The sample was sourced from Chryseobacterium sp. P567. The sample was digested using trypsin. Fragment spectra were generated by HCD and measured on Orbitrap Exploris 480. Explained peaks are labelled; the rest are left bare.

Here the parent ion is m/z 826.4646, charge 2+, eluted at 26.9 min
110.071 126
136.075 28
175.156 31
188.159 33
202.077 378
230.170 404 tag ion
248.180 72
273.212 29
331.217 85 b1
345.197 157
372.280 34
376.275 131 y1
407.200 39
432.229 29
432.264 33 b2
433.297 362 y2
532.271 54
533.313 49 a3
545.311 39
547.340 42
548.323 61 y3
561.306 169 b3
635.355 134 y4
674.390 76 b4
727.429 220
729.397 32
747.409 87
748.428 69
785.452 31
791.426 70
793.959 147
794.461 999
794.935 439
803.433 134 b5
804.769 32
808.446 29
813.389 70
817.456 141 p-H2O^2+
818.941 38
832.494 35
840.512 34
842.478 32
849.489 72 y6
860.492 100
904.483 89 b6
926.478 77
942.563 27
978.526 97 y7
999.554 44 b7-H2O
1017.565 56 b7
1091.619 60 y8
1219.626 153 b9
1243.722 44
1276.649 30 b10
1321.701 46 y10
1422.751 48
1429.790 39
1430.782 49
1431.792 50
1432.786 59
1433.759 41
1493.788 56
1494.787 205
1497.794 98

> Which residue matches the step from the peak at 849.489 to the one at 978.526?
A gap of 129.037 fits glutamate (E), residue mass 129.043.

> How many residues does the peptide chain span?
The peptide is 11 residues long.

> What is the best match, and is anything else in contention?
(+229.16)-TTQ(+0.98)IETISDGK(+229.16)
Est. probability: 99%
Lower-ranked matches: none in contention

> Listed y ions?
y1, y2, y3, y4, y6, y7, y8 and y10.

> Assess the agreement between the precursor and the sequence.
Error +3.9 ppm vs. calculated m/z 826.4614.